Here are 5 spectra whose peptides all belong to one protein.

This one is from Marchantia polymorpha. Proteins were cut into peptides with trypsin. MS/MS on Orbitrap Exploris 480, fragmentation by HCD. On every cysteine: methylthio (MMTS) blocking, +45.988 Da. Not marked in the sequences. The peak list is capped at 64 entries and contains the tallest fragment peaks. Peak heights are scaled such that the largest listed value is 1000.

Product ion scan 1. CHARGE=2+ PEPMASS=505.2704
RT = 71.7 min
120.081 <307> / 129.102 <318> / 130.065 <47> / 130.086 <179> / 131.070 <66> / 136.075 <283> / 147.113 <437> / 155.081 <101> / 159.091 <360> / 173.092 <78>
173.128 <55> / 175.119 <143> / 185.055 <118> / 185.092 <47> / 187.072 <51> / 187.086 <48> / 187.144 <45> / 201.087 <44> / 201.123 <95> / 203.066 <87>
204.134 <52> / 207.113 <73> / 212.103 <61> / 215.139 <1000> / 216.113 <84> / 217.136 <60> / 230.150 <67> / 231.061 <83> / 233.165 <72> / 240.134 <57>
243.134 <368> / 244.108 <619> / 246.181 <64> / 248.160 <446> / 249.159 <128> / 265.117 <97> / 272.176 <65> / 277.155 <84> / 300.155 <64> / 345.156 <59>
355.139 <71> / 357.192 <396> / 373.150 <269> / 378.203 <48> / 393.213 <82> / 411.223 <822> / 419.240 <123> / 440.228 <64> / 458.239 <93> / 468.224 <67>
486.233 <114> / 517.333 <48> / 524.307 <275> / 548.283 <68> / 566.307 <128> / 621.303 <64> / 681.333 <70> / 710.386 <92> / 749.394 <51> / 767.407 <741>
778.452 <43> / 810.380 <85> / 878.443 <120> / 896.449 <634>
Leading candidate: IEGWIYTK
Estimated confidence: firm, 99%
Ion assignments:
y1-H2O: 129.102
y1-NH3: 130.086
imm. Y: 136.075
y1: 147.113
imm. W: 159.091
int EG: 187.072
a2: 215.139
int GW-CO: 216.113
y2-H2O: 230.150
b2: 243.134
int GW: 244.108
y2: 248.160
int IY-CO: 249.159
int YT: 265.117
int IY: 277.155
b3: 300.155
int EGW-H2O: 355.139
int GWI: 357.192
int EGW: 373.150
int IYT: 378.203
y3-H2O: 393.213
y3: 411.223
a4: 458.239
b4-H2O: 468.224
b4: 486.233
y4: 524.307
y5: 710.386
y6-H2O: 749.394
y6: 767.407
y7-H2O: 878.443
y7: 896.449

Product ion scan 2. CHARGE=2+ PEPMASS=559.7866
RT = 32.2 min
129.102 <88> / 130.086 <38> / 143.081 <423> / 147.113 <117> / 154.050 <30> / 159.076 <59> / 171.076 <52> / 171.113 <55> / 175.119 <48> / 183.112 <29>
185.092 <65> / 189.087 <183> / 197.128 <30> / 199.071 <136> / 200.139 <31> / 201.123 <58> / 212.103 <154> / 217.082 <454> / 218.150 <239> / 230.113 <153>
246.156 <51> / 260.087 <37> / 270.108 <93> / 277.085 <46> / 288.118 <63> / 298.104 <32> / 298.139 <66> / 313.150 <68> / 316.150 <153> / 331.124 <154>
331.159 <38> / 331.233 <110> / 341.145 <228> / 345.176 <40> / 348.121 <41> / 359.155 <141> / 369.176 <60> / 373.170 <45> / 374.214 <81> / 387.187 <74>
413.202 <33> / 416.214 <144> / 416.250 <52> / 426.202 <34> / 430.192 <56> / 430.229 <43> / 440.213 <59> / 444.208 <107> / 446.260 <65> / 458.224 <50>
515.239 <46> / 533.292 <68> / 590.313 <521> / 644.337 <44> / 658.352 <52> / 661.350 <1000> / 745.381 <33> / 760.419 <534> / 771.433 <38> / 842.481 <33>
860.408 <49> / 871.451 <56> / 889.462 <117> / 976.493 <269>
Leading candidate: AASEVAGSDIAK
Estimated confidence: firm, 99%
Ion assignments:
y1-H2O: 129.102
y1-NH3: 130.086
b2: 143.081
y1: 147.113
int AS: 159.076
int VA: 171.113
int SE-CO: 189.087
int SE-H2O: 199.071
y2-H2O: 200.139
y2-NH3: 201.123
b3-H2O: 212.103
int SE: 217.082
y2: 218.150
b3: 230.113
int GSD: 260.087
int ASE-H2O: 270.108
int ASE: 288.118
int SEV-H2O: 298.139
int SEV: 316.150
int AGSD: 331.124
a4: 331.159
y3: 331.233
b4-H2O: 341.145
b4: 359.155
int GSDI: 373.170
int ASEV: 387.187
a5: 430.229
b5-H2O: 440.213
y4: 446.260
b5: 458.224
y5: 533.292
y6: 590.313
y7: 661.350
y8: 760.419
y9-H2O: 871.451
y9: 889.462
y10: 976.493

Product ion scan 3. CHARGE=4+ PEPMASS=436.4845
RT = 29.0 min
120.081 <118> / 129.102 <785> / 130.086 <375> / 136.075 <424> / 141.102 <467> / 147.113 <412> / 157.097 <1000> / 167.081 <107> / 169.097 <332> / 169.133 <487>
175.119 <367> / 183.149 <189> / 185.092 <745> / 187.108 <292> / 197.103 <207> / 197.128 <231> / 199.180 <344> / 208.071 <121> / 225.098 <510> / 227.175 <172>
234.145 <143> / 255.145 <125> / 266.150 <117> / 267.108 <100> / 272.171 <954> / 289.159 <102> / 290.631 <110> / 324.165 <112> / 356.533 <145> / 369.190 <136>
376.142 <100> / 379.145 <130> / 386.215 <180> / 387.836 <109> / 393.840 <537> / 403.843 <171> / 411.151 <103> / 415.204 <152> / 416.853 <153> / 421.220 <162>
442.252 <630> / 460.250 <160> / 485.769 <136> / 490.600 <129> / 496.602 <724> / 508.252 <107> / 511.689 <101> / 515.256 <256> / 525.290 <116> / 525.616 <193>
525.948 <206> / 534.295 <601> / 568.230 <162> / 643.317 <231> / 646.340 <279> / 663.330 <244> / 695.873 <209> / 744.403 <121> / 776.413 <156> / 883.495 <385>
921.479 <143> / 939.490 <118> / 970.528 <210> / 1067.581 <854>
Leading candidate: APSPVSHPSPARPEVSK
Estimated confidence: firm, 99%
Ion assignments:
y1-H2O: 129.102
y1-NH3: 130.086
a2: 141.102
y1: 147.113
b2: 169.097
y2: 234.145
int VSH: 324.165
y10^3: 356.533
int PVSH: 421.220
y8^2: 442.252
y9^2: 485.769
y14^3: 496.602
y10-H2O^2: 525.290
y15^3: 525.616
y15^3+i: 525.948
y10^2: 534.295
y12^2: 646.340
y13^2: 695.873
y14^2: 744.403
y8: 883.495
y9: 970.528
y10: 1067.581

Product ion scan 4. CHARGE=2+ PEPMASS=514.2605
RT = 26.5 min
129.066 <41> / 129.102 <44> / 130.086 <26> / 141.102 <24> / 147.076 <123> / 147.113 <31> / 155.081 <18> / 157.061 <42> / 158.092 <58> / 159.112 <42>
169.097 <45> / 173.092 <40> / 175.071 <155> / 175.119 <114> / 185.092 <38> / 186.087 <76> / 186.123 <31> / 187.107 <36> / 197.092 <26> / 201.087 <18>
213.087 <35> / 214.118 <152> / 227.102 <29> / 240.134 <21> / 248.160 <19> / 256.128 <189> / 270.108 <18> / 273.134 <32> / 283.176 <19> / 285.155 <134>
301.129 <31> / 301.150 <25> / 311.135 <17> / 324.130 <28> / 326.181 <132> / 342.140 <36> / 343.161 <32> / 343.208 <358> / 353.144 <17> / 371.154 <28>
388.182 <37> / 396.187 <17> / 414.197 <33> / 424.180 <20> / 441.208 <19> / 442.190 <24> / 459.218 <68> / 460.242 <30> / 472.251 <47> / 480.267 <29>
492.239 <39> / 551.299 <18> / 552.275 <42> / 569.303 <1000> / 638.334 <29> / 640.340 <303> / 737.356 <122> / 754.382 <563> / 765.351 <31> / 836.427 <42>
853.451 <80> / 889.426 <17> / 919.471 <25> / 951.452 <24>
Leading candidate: SSVNAPEPAR
Estimated confidence: firm, 99%
Ion assignments:
int AP-CO: 141.102
a2: 147.076
b2-H2O: 157.061
y1-NH3: 158.092
int SV-CO: 159.112
int AP: 169.097
b2: 175.071
y1: 175.119
int NA: 186.087
int VN-CO: 186.123
int SV: 187.107
int VN: 214.118
int PE: 227.102
b3-H2O: 256.128
y5^2: 285.155
int SVN: 301.150
y3-NH3: 326.181
y3: 343.208
b4-NH3: 371.154
b4: 388.182
b5-H2O: 441.208
b5-NH3: 442.190
b5: 459.218
y4: 472.251
y5-NH3: 552.275
y5: 569.303
y6: 640.340
y7-NH3: 737.356
y7: 754.382
y8-NH3: 836.427
y8: 853.451

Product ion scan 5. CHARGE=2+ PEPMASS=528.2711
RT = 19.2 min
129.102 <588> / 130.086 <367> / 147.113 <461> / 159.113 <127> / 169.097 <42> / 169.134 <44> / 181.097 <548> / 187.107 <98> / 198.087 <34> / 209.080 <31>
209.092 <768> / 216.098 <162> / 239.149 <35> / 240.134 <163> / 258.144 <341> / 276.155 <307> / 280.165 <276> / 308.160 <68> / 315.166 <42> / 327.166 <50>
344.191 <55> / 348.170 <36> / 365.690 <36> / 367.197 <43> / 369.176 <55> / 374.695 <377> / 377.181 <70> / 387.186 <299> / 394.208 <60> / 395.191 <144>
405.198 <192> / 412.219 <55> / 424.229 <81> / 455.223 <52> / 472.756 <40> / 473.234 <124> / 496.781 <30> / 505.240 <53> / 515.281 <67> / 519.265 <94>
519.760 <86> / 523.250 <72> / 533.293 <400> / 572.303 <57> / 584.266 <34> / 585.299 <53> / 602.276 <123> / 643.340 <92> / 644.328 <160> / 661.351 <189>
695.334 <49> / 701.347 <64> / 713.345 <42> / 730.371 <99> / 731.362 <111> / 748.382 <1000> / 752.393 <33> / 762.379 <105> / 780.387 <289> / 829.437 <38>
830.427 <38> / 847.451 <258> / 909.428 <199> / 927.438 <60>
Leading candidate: (-17.03)-QPVSQKEEK
Estimated confidence: firm, 99%
Ion assignments:
y1-H2O: 129.102
y1-NH3: 130.086
y1: 147.113
int VS-CO: 159.113
int VS-H2O: 169.097
a2: 181.097
int VS: 187.107
int SQ-H2O: 198.087
b2: 209.092
int SQ: 216.098
y2-H2O: 258.144
y2: 276.155
a3: 280.165
b3: 308.160
int VSQ: 315.166
int SQK: 344.191
y6-H2O^2: 365.690
a4: 367.197
y6^2: 374.695
b4-H2O: 377.181
y3-H2O: 387.186
b4: 395.191
y3: 405.198
int PVSQ: 412.219
y7^2: 424.229
b8^2: 455.223
y8^2: 472.756
int SQKE: 473.234
b5-H2O: 505.240
y4-H2O: 515.281
p-H2O^2: 519.265
p-NH3^2: 519.760
b5: 523.250
y4: 533.293
y5-H2O: 643.340
y5-NH3: 644.328
y5: 661.351
y6-H2O: 730.371
y6-NH3: 731.362
y6: 748.382
a7: 752.393
b7-H2O: 762.379
b7: 780.387
y7-H2O: 829.437
y7-NH3: 830.427
y7: 847.451
b8: 909.428

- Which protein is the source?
  C2 NT-type domain-containing protein (AXG93_2884s1090, A0A176WNA3).

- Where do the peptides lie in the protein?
  APSPVSHPSPARPEVSK (255-271), SSVNAPEPAR (496-505), AASEVAGSDIAK (553-564), QPVSQKEEK (676-684), IEGWIYTK (960-967).

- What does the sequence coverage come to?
  4% of the sequence (56 out of 1434 residues).